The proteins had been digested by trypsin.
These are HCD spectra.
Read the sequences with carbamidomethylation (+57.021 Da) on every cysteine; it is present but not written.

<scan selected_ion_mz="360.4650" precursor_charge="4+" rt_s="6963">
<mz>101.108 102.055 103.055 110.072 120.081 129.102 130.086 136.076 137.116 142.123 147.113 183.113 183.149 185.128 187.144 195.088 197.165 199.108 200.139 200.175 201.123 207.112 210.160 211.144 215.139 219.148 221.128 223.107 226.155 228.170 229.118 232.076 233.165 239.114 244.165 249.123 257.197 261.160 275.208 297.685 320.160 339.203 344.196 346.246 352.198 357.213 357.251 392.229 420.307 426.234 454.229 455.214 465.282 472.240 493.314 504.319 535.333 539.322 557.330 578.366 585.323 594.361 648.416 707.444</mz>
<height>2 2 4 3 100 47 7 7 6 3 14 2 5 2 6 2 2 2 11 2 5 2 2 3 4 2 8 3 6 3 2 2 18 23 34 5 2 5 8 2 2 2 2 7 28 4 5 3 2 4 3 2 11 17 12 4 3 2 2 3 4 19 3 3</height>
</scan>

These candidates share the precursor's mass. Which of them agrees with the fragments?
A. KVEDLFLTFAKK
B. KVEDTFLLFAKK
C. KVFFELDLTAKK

The peptide is KVEDLFLTFAKK (A). b and y ions with a match: 11 for A, 7 for B and 4 for C.

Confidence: near certain
Labelled peaks: y1 = 147.113, y2 = 275.208, y3 = 346.246, y4 = 493.314, y5 = 594.361, y5²⁺ = 297.685, y6 = 707.444, b2 = 228.170, b3 = 357.213, b4 = 472.240, b5 = 585.323, y1-H2O = 129.102, y1-NH3 = 130.086, y2-H2O = 257.197, b2-H2O = 210.160, b2-NH3 = 211.144, b3-H2O = 339.203, b4-H2O = 454.229, b4-NH3 = 455.214, a1 = 101.108, a2 = 200.175, a5 = 557.330, int. LT-CO = 187.144, int. AK = 200.139, int. VE-CO = 201.123, int. LT = 215.139, int. TF-CO = 221.128, int. VE = 229.118, int. LF-CO = 233.165, int. TF = 249.123, int. LF = 261.160, int. TFA = 320.160, imm(E) = 102.055, imm(F) = 120.081